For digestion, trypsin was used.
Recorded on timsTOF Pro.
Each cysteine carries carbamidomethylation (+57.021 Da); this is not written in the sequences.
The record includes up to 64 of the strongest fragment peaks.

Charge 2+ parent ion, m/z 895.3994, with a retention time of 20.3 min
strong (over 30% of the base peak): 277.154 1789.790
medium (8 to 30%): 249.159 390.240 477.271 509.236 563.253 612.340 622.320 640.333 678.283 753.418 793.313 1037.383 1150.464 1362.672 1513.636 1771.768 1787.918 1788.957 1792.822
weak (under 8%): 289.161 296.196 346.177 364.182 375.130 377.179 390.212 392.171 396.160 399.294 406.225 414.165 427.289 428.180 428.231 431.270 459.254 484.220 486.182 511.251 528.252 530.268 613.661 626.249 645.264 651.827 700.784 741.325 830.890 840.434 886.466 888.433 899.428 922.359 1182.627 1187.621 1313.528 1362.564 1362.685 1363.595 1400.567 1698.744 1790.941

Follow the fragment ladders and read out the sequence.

The precursor ion (m/z 895.3994, charge 2+) has a neutral mass of 1788.784 Da.

y series, read from the C-terminus, starting from water plus a proton (19.018):
y ion 377.179: +358.161 = a stretch that the mass alone does not identify
y ion 563.253: +186.074 = W
y ion 678.283: +115.030 = D
y ion 793.313: +115.030 = D
y ion 922.359: +129.046 = E
y ion 1037.383: +115.024 = D
y ion 1150.464: +113.081 = L/I
y ion 1313.528: +163.064 = Y
y ion 1400.567: +87.039 = S
y ion 1513.636: +113.069 = L/I
Going from the last y ion to the whole peptide (MH+): 276.16 = a gap consistent with L/I + Y

In the b series, reading runs from the N-terminus and begins at a proton (1.007):
b2 277.154: +276.147 = a gap consistent with L/I + Y
b3 390.240: +113.086 = L/I
b4 477.271: +87.031 = S
b5 640.333: +163.062 = Y
b6 753.418: +113.085 = L/I

That gives <gap 276.147>LSYLDEDDW<gap 358.161>; these steps do not settle the rest. Any L could be I.

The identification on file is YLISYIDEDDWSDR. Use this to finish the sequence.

276.147: YL, 276.147 by calculation
358.161: SDR, 358.160 by calculation
The peptide's calculated mass is 1788.784 Da.

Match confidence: 0.99
Explained peaks:
- 249.159: a2
- 277.154: b2
- 377.179: y3
- 390.240: b3
- 459.254: b4-H2O
- 477.271: b4
- 563.253: y4
- 612.340: a5
- 622.320: b5-H2O
- 640.333: b5
- 678.283: y5
- 700.784: y11++
- 753.418: b6
- 793.313: y6
- 922.359: y7
- 1037.383: y8
- 1150.464: y9
- 1313.528: y10
- 1400.567: y11
- 1513.636: y12
- 1789.790: parent